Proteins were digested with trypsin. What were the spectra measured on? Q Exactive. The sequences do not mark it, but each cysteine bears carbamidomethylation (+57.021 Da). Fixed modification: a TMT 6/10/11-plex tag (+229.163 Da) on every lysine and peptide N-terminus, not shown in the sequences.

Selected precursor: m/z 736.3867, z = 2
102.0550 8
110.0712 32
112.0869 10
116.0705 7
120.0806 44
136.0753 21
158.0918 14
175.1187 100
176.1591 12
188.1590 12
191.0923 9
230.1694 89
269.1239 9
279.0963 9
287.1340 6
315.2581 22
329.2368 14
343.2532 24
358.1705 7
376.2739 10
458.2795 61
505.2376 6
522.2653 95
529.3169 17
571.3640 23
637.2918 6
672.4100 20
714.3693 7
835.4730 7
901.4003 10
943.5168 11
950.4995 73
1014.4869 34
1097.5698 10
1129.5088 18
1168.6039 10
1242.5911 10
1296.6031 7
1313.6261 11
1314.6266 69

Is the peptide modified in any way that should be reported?
No.

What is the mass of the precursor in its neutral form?
In daltons, 1470.759, from (m/z − 1.00728) × 2.

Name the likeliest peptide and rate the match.
LDITYDFAER (confident, 99%)

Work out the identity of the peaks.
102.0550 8 immonium E
110.0712 32 unknown
112.0869 10 immonium R-17
116.0705 7 unknown
120.0806 44 immonium F
136.0753 21 immonium Y
158.0918 14 y1-17
175.1187 100 y1
176.1591 12 unknown
188.1590 12 unknown
191.0923 9 unknown
230.1694 89 intact tag
269.1239 9 unknown
279.0963 9 internal YD
287.1340 6 y2-17
315.2581 22 a1
329.2368 14 unknown
343.2532 24 b1
358.1705 7 y3-17
376.2739 10 unknown
458.2795 61 b2
505.2376 6 y4-17
522.2653 95 y4
529.3169 17 unknown
571.3640 23 b3
637.2918 6 y5
672.4100 20 b4
714.3693 7 unknown
835.4730 7 b5
901.4003 10 y7
943.5168 11 unknown
950.4995 73 b6
1014.4869 34 y8
1097.5698 10 b7
1129.5088 18 y9
1168.6039 10 b8
1242.5911 10 unknown
1296.6031 7 unknown
1313.6261 11 unknown
1314.6266 69 unknown

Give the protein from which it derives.
trimethyllysine dioxygenase (NEMVEDRAFT_v1g208460, A7S8L4), residues 135 to 144; the same sequence is also encoded elsewhere (other genes: 1).